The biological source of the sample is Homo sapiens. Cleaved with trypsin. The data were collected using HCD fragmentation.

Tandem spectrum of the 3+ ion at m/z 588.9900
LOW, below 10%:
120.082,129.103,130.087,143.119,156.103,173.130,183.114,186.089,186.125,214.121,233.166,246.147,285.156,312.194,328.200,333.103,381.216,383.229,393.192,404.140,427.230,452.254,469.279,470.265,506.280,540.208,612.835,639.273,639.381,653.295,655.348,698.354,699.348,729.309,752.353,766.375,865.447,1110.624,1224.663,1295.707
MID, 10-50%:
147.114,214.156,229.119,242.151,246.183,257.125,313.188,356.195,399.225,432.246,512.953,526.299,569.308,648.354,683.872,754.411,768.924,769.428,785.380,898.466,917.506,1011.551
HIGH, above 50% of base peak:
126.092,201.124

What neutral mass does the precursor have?
The neutral mass is 1763.948 Da, from (m/z − 1.00728) × 3.

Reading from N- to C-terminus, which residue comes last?
Lysine (K).

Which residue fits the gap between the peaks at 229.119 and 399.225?
The gap equals 170.106 and corresponds to lysine (K) with acetylation, which has a residue mass of 170.106.

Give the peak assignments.
y1 at 147.11, y2 at 246.18, y4 at 432.25, y5 at 569.31, y5++ at 285.16, y6 at 698.35, y7 at 785.38, y7++ at 393.19, y8 at 898.47, y9 at 1011.55, y9++ at 506.28, y10 at 1110.62, y11 at 1224.66, y11++ at 612.84, y12 at 1295.71, y12++ at 648.35, y13++ at 683.87, y14++ at 768.92, y14+++ at 512.95, b2 at 229.12, b3 at 399.23, b4 at 470.27, b6 at 655.35, b7 at 754.41, y1-H2O at 129.10, y1-NH3 at 130.09, b3-H2O at 381.22, b4-H2O at 452.25, a2 at 201.12, AN internal at 186.09, NV-CO internal at 186.13, NV internal at 214.12, K(ac)A-CO internal at 214.16, K(ac)A internal at 242.15, AAN internal at 257.13, K(ac)AA internal at 313.19, AANV internal at 356.20, K(ac)AAN internal at 427.23, K(ac)-NH3 immonium at 126.09, K(ac) immonium at 143.12, y14++ isotope at 769.43

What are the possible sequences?
DIK(ac)AANVLLSEHGEVK
Certainty: good
Also possible: (ac)-DIKAANVLLSEHGEVK [speculative]